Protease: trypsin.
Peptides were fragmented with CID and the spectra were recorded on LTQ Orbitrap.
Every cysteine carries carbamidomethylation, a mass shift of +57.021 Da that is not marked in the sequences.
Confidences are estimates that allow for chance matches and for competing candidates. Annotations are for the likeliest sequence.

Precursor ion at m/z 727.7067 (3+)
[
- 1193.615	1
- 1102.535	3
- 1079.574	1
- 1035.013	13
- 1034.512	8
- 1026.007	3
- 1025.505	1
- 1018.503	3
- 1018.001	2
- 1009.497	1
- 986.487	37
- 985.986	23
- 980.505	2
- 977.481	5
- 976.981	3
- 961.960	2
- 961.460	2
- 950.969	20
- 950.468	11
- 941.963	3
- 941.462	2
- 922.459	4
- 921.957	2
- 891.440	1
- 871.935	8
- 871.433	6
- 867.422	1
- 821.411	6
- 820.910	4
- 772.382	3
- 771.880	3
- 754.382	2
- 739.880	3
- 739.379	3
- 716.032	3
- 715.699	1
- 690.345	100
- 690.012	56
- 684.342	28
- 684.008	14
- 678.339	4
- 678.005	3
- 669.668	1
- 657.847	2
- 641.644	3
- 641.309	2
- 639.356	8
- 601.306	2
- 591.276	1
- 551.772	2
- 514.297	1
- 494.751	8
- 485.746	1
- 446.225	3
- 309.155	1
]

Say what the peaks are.
y5 at 639.356, y6 at 754.382, y7 at 891.440, y7^2 at 446.225, y8^2 at 494.751, y9 at 1102.535, y9^2 at 551.772, y10^2 at 601.306, y11^2 at 657.847, y12^2 at 739.379, y13^2 at 820.910, y14^2 at 871.433, y15^2 at 921.957, y16^2 at 950.468, y17^2 at 985.986, y18^2 at 1034.512, y18^3 at 690.012, b8 at 867.422, b9 at 980.505, b10 at 1079.574, b11 at 1193.615, b14^2 at 771.880, b17^2 at 961.460, b18^2 at 1018.001, y8-H2O^2 at 485.746, y16-H2O^2 at 941.462, y16-NH3^2 at 941.963, y17-H2O^2 at 976.981, y17-NH3^2 at 977.481, y18-H2O^2 at 1025.505, y18-NH3^2 at 1026.007, b18-NH3^2 at 1009.497, int(PAGTTY) at 591.276, y18^3 iso1 at 690.345, y12^2 iso1 at 739.880, b14^2 iso1 at 772.382, y13^2 iso1 at 821.411, y14^2 iso1 at 871.935, y15^2 iso1 at 922.459, y16^2 iso1 at 950.969, b17^2 iso1 at 961.960, y17^2 iso1 at 986.487, b18^2 iso1 at 1018.503, y18^2 iso1 at 1035.013

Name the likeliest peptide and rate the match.
IPAGTTYYLVNPHDHQNLK
Posterior probability: 0.99